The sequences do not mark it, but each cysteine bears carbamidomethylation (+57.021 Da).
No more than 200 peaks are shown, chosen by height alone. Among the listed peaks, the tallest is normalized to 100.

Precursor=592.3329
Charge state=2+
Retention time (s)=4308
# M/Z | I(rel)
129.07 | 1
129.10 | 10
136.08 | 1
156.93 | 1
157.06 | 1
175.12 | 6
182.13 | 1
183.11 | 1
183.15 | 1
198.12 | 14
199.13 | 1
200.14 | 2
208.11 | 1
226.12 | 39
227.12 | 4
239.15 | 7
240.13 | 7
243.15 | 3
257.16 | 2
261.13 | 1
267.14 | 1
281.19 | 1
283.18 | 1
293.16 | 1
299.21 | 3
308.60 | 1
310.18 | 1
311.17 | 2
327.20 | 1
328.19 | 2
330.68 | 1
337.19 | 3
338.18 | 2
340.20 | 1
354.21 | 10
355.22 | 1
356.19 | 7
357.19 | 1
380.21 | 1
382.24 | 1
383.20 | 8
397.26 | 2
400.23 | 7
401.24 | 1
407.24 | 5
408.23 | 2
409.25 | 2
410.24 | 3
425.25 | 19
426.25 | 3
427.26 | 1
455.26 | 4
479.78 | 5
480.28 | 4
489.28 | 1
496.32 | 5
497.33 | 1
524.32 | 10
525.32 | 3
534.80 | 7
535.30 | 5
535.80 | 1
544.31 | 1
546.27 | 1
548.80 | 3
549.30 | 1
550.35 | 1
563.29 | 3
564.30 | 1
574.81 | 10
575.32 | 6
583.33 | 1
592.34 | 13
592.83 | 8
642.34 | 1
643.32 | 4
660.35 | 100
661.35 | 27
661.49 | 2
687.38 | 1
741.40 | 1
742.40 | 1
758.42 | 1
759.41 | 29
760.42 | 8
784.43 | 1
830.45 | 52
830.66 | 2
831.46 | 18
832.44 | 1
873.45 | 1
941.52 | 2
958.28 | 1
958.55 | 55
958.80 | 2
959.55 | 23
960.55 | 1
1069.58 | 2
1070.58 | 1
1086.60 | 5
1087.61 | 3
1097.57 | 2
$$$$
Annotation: 175.12 [y1 +R], 400.23 [y3 +PQ], 563.29 [y4 +Y], 660.35 [y5 +P], 330.68 [y5++], 759.41 [y6 +V], 380.21 [y6++], 830.45 [y7 +A], 958.55 [y8 +K], 479.78 [y8++], 1086.60 [y9 +Q], 226.12 [b2 +PQ], 354.21 [b3 +K], 425.25 [b4 +A], 524.32 [b5 +V], 784.43 [b7 +PY], 383.20 [y3-NH3], 643.32 [y5-NH3], 941.52 [y8-NH3], 1069.58 [y9-NH3], 208.11 [b2-H2O], 337.19 [b3-NH3], 407.24 [b4-H2O], 408.23 [b4-NH3], 198.12 [a2], 496.32 [a5], 583.33 [precursor-H2O++], 592.34 [precursor++], 200.14 [internal-KA], 257.16 [internal-QK], 261.13 [internal-PY], 299.21 [internal-KAV], 136.08 [immonium Y], 199.13 [a2 13C], 227.12 [b2 13C], 355.22 [b3 13C], 401.24 [y3 13C], 426.25 [b4 13C], 480.28 [y8++ 13C], 497.33 [a5 13C], 525.32 [b5 13C], 564.30 [y4 13C], 592.83 [precursor++ 13C], 661.35 [y5 13C], 760.42 [y6 13C], 831.46 [y7 13C], 959.55 [y8 13C], 960.55 [y8 13C2], 1070.58 [y9-NH3 13C], 1087.61 [y9 13C]
Call: PQKAVPYPQR
Conf.: secure
Mods: none
Formula: C54H86N16O14
Theoretical neutral mass: 1182.6509 Da
Precursor error: +0.3 ppm
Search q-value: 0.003
Protein: Beta-casein (CSN2, P02666)
Position in protein: 189-198
Neutral mass: 1182.651 Da
Specificity: one end was not made by the enzyme
Residues the ladder does not order: P8-Q9

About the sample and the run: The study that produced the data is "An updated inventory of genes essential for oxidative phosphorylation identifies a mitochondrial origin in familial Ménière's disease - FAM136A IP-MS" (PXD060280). Origin (species): Homo sapiens. Peptides were generated by digestion with trypsin. The instrument was Orbitrap Exploris 480, and the fragmentation method was HCD.